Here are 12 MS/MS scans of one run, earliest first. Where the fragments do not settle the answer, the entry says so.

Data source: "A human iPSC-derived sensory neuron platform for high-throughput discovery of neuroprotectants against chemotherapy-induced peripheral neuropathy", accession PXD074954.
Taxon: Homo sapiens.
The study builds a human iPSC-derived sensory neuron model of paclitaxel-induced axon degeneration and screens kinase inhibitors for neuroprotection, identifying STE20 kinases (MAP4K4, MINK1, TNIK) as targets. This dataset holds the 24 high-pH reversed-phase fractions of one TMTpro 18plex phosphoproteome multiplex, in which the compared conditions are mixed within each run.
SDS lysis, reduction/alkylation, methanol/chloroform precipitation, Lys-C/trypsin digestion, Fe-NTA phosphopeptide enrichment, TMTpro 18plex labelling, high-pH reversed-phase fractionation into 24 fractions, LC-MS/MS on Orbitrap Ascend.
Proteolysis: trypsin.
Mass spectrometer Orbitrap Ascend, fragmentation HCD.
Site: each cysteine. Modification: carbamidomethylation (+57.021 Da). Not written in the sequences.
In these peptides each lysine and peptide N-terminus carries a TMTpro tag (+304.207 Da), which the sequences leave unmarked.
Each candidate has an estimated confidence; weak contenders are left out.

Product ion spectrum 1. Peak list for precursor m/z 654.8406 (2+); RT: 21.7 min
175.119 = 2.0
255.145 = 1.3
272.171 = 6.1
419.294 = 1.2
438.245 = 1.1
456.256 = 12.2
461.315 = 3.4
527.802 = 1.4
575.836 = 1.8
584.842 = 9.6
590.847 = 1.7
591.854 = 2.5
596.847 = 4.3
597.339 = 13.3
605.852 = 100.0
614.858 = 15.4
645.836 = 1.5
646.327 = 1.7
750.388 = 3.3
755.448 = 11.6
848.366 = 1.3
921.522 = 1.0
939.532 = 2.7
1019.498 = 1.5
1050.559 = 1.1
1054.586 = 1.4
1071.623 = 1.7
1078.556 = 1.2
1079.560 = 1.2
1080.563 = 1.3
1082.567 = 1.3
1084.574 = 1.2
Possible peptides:
#1 RPQS[Phospho]PSPR: 0.99
Modified residues: phosphorylation on S4
Peaks accounted for: 175.12 y1, 272.17 y2, 456.26 y4, 848.37 y7, 461.32 b1, 255.15 y2-17, 438.25 y4-18, 750.39 y7-98, 755.45 b4-98, 939.53 b6-98, 1019.50 b6-18, 605.85 prec-98(2+), 645.84 prec-18(2+), 646.33 prec-17(2+)

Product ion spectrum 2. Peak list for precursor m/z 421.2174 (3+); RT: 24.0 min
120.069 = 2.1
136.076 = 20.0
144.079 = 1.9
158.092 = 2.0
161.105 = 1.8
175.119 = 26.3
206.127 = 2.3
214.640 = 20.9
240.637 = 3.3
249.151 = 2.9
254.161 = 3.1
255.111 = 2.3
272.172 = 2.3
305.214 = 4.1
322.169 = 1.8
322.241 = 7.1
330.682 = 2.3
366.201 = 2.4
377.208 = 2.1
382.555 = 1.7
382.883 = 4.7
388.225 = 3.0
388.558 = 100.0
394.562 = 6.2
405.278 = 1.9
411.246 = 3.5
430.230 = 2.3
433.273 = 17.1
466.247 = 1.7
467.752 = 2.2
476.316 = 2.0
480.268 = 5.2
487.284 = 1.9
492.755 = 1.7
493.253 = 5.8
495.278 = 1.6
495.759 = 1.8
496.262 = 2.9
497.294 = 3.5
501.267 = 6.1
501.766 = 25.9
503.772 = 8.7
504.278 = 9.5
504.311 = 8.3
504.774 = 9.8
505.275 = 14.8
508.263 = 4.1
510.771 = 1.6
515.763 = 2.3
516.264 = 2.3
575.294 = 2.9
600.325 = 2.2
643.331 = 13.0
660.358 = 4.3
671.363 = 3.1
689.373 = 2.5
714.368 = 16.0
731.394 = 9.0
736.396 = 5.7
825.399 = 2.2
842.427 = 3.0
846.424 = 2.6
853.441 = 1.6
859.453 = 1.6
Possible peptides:
#1 QAYS[Phospho]PRR: 0.98
Modified residues: phosphorylation on S4
Peaks accounted for: 175.12 y1, 214.64 y3(2+), 433.27 b1, 504.31 b2, 158.09 y1-17, 411.25 y3-17, 206.13 y3-17(2+), 497.29 y4-98, 249.15 y4-98(2+), 660.36 y5-98, 330.68 y5-98(2+), 731.39 y6-98, 366.20 y6-98(2+), 487.28 b2-17, 736.40 b4-98, 495.28 b6-98(2+), 405.28 a1, 476.32 a2, 388.56 prec-98(3+), 254.16 PR internal, 136.08 imm. Y, 305.21 whole tag

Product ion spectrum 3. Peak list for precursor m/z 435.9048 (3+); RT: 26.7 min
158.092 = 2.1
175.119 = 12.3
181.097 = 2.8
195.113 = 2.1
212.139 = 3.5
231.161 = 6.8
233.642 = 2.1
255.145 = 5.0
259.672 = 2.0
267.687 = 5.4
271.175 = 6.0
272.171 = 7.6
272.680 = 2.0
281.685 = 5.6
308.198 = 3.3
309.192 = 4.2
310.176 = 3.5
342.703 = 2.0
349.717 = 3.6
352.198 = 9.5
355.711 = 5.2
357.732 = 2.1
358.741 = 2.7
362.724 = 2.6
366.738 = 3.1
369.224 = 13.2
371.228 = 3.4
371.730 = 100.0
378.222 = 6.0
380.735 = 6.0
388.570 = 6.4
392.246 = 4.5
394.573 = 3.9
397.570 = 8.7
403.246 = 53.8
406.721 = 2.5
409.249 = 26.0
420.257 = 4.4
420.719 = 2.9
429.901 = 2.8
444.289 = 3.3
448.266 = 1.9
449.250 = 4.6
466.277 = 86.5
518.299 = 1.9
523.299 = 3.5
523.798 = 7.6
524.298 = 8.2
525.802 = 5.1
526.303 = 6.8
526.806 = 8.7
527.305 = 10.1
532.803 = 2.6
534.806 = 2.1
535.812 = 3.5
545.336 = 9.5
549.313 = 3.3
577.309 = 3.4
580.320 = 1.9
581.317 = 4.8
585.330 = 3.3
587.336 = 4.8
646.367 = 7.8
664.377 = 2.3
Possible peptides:
#1 RTPT[Phospho]PPPR: 0.95
#2 RT[Phospho]PTPPPR: 0.05
The site of the modification is ambiguous.
Modified residues: phosphorylation on T4
Peaks accounted for for the leading candidate: 175.12 y1, 272.17 y2, 369.22 y3, 466.28 y4, 233.64 y4(2+), 231.16 b1(2+), 281.69 b2(2+), 420.72 b4(2+), 158.09 y1-17, 255.15 y2-17, 352.20 y3-17, 448.27 y4-18, 449.25 y4-17, 549.31 y5-98, 646.37 y6-98, 545.34 b2-17, 272.68 b2-18(2+), 371.73 b4-98(2+), 420.26 b5-98(2+), 403.25 prec-98(3+), 429.90 prec-18(3+), 195.11 PP internal

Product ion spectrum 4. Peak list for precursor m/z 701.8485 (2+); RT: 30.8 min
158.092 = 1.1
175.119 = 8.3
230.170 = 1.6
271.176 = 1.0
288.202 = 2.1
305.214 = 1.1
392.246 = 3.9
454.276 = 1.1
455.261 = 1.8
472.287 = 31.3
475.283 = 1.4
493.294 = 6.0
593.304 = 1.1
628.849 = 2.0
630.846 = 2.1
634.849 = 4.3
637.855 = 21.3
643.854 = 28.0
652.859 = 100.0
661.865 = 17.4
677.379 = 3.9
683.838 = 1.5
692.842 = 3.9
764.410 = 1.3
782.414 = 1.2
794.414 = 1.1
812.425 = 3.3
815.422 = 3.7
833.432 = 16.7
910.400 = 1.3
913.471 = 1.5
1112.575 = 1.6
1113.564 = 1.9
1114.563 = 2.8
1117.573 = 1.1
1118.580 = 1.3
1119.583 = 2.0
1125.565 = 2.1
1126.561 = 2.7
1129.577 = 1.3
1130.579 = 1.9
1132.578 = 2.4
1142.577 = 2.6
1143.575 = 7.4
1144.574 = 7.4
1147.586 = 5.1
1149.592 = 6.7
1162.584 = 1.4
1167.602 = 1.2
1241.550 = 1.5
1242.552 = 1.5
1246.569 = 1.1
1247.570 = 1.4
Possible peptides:
#1 STPSSS[Phospho]PSLR: 0.99
Modified residues: phosphorylation on S6
Peaks accounted for: 175.12 y1, 288.20 y2, 472.29 y4, 910.40 y8, 392.25 b1, 493.29 b2, 677.38 b4, 764.41 b5, 158.09 y1-17, 271.18 y2-17, 454.28 y4-18, 455.26 y4-17, 812.43 y8-98, 913.47 y9-98, 475.28 b2-18, 833.43 b6-98, 652.86 prec-98(2+), 692.84 prec-18(2+), 305.21 whole tag

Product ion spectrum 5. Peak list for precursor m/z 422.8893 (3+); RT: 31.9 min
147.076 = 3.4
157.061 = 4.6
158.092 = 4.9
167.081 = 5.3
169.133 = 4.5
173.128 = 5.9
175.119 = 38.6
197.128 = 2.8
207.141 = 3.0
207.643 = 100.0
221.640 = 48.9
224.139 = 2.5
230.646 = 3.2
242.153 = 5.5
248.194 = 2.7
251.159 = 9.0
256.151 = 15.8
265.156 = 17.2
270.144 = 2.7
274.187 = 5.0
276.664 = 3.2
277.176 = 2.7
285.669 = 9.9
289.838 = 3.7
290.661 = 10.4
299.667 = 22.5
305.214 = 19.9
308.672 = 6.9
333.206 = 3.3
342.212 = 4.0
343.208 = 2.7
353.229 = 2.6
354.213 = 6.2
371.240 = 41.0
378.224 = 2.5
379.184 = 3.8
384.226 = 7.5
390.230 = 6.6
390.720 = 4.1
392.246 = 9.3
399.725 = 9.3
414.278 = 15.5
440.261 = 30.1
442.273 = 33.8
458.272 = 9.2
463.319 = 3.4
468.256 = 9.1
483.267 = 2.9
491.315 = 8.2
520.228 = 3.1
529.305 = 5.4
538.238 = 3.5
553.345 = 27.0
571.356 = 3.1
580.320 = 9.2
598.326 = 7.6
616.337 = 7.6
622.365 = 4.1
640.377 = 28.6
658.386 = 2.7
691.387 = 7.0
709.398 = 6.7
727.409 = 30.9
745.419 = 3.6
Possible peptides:
#1 HSSIS[Phospho]PVR: 0.99
Modified residues: phosphorylation on S5
Peaks accounted for: 175.12 y1, 274.19 y2, 371.24 y3, 538.24 y4, 442.27 b1, 221.64 b1(2+), 529.31 b2, 265.16 b2(2+), 616.34 b3, 308.67 b3(2+), 158.09 y1-17, 353.23 y3-18, 354.21 y3-17, 440.26 y4-98, 520.23 y4-18, 553.35 y5-98, 277.18 y5-98(2+), 640.38 y6-98, 727.41 y7-98, 256.15 b2-18(2+), 598.33 b3-18, 299.67 b3-18(2+), 399.73 b5-98(2+), 414.28 a1, 390.23 prec-98(3+), 169.13 PV-28 internal, 197.13 PV internal, 305.21 whole tag

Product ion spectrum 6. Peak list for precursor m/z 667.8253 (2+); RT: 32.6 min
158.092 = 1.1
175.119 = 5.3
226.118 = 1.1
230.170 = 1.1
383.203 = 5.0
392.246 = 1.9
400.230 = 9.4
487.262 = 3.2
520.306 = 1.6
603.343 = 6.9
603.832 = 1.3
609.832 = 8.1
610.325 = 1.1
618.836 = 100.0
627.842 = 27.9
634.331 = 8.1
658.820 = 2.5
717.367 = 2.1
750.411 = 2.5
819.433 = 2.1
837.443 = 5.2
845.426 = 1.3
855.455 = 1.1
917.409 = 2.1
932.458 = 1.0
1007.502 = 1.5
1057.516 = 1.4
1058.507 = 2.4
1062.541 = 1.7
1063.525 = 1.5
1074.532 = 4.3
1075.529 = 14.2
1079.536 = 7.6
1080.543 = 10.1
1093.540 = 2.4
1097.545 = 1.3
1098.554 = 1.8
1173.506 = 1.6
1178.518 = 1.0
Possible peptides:
#1 SQT[Phospho]FSPGAR: 0.99
Modified residues: phosphorylation on T3
Peaks accounted for: 175.12 y1, 400.23 y4, 487.26 y5, 634.33 y6, 392.25 b1, 520.31 b2, 158.09 y1-17, 383.20 y4-17, 717.37 y7-98, 845.43 y8-98, 603.34 b3-98, 750.41 b4-98, 837.44 b5-98, 917.41 b5-18, 618.84 prec-98(2+), 658.82 prec-18(2+), 226.12 PGA internal

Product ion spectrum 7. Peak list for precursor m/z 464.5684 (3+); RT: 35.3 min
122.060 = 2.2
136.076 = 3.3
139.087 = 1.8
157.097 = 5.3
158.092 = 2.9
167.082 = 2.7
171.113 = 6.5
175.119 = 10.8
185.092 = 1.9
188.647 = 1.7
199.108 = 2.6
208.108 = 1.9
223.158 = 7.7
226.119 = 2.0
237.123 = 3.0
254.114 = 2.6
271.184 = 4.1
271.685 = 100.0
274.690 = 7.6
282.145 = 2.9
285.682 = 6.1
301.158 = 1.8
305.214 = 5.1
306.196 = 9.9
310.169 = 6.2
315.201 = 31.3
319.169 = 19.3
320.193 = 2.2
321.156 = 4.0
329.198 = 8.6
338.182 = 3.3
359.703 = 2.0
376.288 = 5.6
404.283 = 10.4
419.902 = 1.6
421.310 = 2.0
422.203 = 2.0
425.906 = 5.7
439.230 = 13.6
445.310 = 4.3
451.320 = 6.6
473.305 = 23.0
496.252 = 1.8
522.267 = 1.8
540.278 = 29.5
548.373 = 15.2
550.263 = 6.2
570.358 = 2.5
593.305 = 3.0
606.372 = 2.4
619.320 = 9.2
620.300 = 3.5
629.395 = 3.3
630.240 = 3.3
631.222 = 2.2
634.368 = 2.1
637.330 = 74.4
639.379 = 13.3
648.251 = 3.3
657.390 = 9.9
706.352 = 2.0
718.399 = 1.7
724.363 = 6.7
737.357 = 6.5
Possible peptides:
#1 VS[Phospho]PSPTTYR: 0.99
Modified residues: phosphorylation on S2
Peaks accounted for: 175.12 y1, 338.18 y2, 439.23 y3, 540.28 y4, 637.33 y5, 319.17 y5(2+), 724.36 y6, 404.28 b1, 158.09 y1-17, 321.16 y2-17, 422.20 y3-17, 522.27 y4-18, 619.32 y5-18, 620.30 y5-17, 706.35 y6-18, 473.31 b2-98, 570.36 b3-98, 657.39 b4-98, 737.36 b4-18, 376.29 a1, 157.10 PS-28 internal, 167.08 PS-18 internal, 171.11 PT-28 internal, 185.09 PS internal, 199.11 PT internal, 282.15 PSP internal, 136.08 imm. Y, 305.21 whole tag

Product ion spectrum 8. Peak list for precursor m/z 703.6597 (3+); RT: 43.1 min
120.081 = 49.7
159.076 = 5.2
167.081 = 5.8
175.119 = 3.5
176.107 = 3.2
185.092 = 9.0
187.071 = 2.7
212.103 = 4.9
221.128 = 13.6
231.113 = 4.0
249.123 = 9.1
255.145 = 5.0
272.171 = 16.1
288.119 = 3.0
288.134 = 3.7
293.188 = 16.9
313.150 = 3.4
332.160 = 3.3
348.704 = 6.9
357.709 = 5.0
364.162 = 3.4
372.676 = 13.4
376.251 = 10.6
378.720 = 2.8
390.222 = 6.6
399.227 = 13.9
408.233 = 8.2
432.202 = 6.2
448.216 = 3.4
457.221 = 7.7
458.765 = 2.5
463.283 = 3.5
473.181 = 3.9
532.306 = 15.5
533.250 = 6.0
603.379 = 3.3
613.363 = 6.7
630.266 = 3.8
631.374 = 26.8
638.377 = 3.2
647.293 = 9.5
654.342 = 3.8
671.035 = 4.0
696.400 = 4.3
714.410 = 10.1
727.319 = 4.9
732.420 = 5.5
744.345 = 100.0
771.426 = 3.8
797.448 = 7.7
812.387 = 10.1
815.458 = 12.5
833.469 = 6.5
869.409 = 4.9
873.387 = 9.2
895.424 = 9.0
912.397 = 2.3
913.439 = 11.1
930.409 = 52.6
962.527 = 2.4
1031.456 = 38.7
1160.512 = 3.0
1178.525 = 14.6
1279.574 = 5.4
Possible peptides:
#1 ASS[Phospho]VTTFTGEPNTCPR: 0.95
Modified residues: phosphorylation on S3
Peaks accounted for: 175.12 y1, 272.17 y2, 432.20 y3, 533.25 y4, 647.29 y5, 744.35 y6, 372.68 y6(2+), 873.39 y7, 930.41 y8, 1031.46 y9, 1178.53 y10, 1279.57 y11, 376.25 b1, 463.28 b2, 255.15 y2-17, 630.27 y5-17, 727.32 y6-17, 364.16 y6-17(2+), 912.40 y8-18, 1160.51 y10-18, 532.31 b3-98, 631.37 b4-98, 732.42 b5-98, 812.39 b5-18, 833.47 b6-98, 913.44 b6-18, 159.08 TG internal, 187.07 GE internal, 212.10 PN internal, 221.13 TF-28 internal, 231.11 TF-18 internal, 249.12 TF internal, 288.12 TGE internal, 313.15 PNT internal, 473.18 PNTC internal, 120.08 imm. F

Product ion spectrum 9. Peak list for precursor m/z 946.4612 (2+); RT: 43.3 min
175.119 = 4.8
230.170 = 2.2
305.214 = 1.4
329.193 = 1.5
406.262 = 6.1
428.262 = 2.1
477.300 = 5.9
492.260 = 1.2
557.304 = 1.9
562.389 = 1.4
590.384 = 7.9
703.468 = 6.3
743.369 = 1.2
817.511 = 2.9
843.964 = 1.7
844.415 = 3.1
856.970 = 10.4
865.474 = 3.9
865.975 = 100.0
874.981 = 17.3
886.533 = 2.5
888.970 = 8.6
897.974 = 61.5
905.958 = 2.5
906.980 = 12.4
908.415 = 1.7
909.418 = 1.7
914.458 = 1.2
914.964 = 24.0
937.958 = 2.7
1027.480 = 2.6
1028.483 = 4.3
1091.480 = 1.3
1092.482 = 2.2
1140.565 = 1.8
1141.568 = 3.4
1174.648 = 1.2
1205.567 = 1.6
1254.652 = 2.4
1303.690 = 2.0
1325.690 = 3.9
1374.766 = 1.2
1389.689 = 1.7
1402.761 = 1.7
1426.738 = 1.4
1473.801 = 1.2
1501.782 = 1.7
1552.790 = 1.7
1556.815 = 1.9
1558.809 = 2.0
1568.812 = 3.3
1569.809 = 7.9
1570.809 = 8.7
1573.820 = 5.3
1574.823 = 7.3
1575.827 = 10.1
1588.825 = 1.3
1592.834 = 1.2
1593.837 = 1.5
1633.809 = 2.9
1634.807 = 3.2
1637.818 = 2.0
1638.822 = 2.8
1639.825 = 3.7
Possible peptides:
#1 TALINS[Phospho]TGEEVAM[Oxidation]R: 0.90
Modified residues: phosphorylation on S6 and oxidation on M13
Peaks accounted for: 175.12 y1, 492.26 y4, 908.42 y8, 406.26 b1, 477.30 b2, 590.38 b3, 703.47 b4, 817.51 b5, 329.19 y3-64, 428.26 y4-64, 557.30 y5-64, 743.37 y7-64, 844.42 y8-64, 1091.48 y10-98, 886.53 b6-98, 562.39 a3, 914.46 prec-64(2+), 305.21 whole tag, 909.42 y8 iso1

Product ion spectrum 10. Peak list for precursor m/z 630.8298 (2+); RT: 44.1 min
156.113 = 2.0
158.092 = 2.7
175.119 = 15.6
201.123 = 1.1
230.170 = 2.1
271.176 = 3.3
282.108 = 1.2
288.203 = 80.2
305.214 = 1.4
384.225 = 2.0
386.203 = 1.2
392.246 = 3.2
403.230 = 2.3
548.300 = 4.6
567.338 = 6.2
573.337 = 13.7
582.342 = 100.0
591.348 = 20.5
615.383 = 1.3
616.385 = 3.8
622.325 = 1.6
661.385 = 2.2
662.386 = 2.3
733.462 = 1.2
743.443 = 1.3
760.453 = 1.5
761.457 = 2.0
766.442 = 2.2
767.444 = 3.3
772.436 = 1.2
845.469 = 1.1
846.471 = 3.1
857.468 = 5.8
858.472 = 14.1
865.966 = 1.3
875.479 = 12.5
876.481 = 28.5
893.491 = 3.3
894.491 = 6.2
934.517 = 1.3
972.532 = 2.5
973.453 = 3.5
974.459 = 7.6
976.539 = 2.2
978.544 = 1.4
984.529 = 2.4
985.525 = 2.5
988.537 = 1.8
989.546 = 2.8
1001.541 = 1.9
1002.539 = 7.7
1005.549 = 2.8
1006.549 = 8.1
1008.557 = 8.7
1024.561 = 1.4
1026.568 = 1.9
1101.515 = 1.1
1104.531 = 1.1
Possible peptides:
#1 SSS[Phospho]LVDIR: 0.60
#2 SS[Phospho]SLVDIR: 0.35
The site of the modification is ambiguous.
Peaks accounted for for the leading candidate: 175.12 y1, 288.20 y2, 403.23 y3, 615.38 y5, 392.25 b1, 973.45 b6, 158.09 y1-17, 271.18 y2-17, 386.20 y3-17, 548.30 b3-98, 661.39 b4-98, 760.45 b5-98, 875.48 b6-98, 305.21 whole tag

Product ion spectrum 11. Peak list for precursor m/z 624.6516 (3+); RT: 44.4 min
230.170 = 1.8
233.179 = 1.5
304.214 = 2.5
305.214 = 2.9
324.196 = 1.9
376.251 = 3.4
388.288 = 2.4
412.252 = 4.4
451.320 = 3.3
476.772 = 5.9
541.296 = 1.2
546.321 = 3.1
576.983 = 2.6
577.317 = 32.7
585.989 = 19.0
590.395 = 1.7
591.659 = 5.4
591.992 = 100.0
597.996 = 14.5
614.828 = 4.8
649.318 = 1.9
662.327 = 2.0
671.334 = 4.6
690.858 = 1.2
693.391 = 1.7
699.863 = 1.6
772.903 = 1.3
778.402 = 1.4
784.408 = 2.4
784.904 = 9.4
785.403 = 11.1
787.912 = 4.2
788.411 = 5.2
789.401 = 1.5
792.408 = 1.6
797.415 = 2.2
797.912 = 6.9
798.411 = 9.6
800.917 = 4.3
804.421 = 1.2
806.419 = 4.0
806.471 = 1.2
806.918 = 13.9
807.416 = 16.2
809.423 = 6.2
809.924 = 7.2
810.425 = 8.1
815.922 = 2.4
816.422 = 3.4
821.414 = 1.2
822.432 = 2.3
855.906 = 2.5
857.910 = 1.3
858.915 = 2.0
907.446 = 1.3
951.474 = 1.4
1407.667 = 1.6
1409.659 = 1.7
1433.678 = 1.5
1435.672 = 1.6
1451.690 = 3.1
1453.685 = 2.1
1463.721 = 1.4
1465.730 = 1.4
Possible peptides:
#1 ATS[Phospho]FEESERK: 0.70
#2 AT[Phospho]SFEESERK: 0.30
The site of the modification is ambiguous.
Peaks accounted for for the leading candidate: 451.32 y1, 304.21 y2(2+), 412.25 y4(2+), 476.77 y5(2+), 541.30 y6(2+), 614.83 y7(2+), 376.25 b1, 590.40 y2-17, 806.47 y4-17, 699.86 y9-98(2+), 546.32 b3-98, 693.39 b4-98, 822.43 b5-98, 951.47 b6-98, 662.33 b9-98(2+), 591.99 prec-98(3+), 305.21 whole tag

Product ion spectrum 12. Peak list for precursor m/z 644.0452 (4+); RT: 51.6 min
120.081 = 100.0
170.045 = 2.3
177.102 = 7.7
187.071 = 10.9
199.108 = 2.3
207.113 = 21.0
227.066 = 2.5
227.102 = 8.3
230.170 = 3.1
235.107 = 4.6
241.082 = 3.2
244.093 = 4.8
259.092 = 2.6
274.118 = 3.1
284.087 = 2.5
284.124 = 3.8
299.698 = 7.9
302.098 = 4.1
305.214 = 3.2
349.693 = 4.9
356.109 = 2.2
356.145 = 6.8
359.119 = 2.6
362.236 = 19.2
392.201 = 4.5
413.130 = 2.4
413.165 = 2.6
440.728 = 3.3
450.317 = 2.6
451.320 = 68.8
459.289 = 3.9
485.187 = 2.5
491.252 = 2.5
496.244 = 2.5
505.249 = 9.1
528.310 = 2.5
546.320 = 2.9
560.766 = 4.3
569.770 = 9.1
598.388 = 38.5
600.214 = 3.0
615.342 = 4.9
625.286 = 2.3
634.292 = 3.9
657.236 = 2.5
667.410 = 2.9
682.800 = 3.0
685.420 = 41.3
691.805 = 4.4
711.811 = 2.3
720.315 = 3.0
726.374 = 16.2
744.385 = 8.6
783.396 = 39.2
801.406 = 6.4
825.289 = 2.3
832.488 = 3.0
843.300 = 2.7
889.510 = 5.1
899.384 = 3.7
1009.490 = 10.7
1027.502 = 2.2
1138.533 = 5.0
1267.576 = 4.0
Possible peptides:
#1 GPSS[Phospho]EGPEEEDGEGFSFK: 0.95
#2 GPS[Phospho]SEGPEEEDGEGFSFK: 0.05
The site of the modification is ambiguous.
Modified residues: phosphorylation on S4
Peaks accounted for for the leading candidate: 451.32 y1, 598.39 y2, 299.70 y2(2+), 685.42 y3, 832.49 y4, 889.51 y5, 362.24 b1, 459.29 b2, 546.32 b3, 899.38 b6, 667.41 y3-18, 528.31 b3-18, 615.34 b4-98, 744.39 b5-98, 801.41 b6-98, 1027.50 b8-98, 187.07 EG internal, 199.11 PE-28 internal, 207.11 FS-28 internal, 227.10 PE internal, 235.11 FS internal, 241.08 EE-18 internal, 244.09 GEG internal, 259.09 EE internal, 284.09 EDG-18 internal, 284.12 EGP internal, 302.10 EDG internal, 356.15 PEE internal, 359.12 DGEG internal, 413.17 EGPE internal, 485.19 PEEE internal, 600.21 PEEED internal, 657.24 PEEEDG internal, 120.08 imm. F, 305.21 whole tag